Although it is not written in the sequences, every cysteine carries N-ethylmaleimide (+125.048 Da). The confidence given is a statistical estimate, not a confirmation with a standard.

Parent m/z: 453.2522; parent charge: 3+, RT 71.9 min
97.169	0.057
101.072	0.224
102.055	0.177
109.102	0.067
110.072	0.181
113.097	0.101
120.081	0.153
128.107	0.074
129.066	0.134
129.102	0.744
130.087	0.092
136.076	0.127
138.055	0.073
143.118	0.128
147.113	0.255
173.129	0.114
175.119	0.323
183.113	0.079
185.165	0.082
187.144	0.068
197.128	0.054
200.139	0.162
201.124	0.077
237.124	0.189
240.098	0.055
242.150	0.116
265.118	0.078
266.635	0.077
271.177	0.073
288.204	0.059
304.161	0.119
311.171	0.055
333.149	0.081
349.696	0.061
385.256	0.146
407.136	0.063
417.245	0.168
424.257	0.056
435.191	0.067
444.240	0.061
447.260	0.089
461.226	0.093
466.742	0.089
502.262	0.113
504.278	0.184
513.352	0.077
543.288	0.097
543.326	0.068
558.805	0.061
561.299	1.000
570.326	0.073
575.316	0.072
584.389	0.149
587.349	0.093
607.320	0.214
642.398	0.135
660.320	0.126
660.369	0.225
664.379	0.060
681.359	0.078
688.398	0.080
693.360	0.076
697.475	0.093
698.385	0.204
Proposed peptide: AKLQEQVGSLER
How sure: firm, 99%
Not ruled out: none in contention
Mass error: -1.0 ppm
Protein match: Transport and Golgi organization protein 1 (Tango1, Q9VMA7)
Organism: Drosophila melanogaster
Matched peaks: 175.119 y1 | 304.161 y2 | 417.245 y3 | 504.278 y4 | 561.299 y5 | 660.369 y6 | 200.139 b2 | 570.326 b5 | 698.385 b6 | 349.696 b6++ | 543.288 y5-H2O | 183.113 b2-NH3 | 424.257 b4-NH3 | 681.359 b6-NH3 | 101.072 imm(Q) | 102.055 imm(E)

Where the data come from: The specimen is from Drosophila melanogaster. The sample: strain: S2R+; material: cells; genotype: control knockdown (lacZ dsRNA). The digesting enzyme was trypsin. Fragment spectra were generated by HCD and measured on Q Exactive Plus.